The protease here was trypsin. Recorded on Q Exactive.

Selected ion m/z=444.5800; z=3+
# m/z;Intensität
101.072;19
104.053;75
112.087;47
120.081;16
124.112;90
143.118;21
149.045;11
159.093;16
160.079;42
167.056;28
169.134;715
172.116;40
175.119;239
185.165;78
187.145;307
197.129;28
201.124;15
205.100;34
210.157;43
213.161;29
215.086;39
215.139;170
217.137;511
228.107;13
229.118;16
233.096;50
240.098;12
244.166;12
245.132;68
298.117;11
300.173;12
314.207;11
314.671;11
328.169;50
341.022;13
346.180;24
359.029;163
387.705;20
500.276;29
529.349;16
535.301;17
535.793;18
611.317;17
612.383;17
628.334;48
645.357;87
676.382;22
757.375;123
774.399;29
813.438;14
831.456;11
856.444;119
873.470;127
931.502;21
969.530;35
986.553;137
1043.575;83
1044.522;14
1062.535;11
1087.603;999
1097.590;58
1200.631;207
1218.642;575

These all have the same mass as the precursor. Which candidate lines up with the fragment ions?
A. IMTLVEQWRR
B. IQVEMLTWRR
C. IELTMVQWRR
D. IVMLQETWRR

Select A (IMTLVEQWRR). Count the b and y ions that match: 10 for A, 2 for B, 3 for C and 3 for D.

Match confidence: near certain
Peak labels: 1087.603 (y8), 1218.642 (y9), 217.137 (a2), 187.145 (internal-TL-CO), 175.119 (y1), 1200.631 (y9-H2O), 215.139 (internal-TL), 986.553 (y7), 873.470 (y6), 757.375 (y5-NH3), 856.444 (y6-NH3), 645.357 (y4), 185.165 (internal-LV-CO), 104.053 (immonium M), 245.132 (b2), 233.096 (internal-MT), 328.169 (b3-H2O), 628.334 (y4-NH3), 112.087 (immonium R-NH3), 215.086 (internal-MT-H2O), 969.530 (y7-NH3), 205.100 (internal-MT-CO), 774.399 (y5), 500.276 (y3-NH3), 213.161 (internal-LV), 197.129 (internal-TL-H2O), 346.180 (b3), 387.705 (y5²⁺), 101.072 (immonium Q), 535.793 (y8-NH3²⁺), 535.301 (y8-H2O²⁺), 229.118 (internal-VE), 159.093 (immonium W), 201.124 (internal-VE-CO), 314.207 (internal-TLV), 314.671 (y4-NH3²⁺)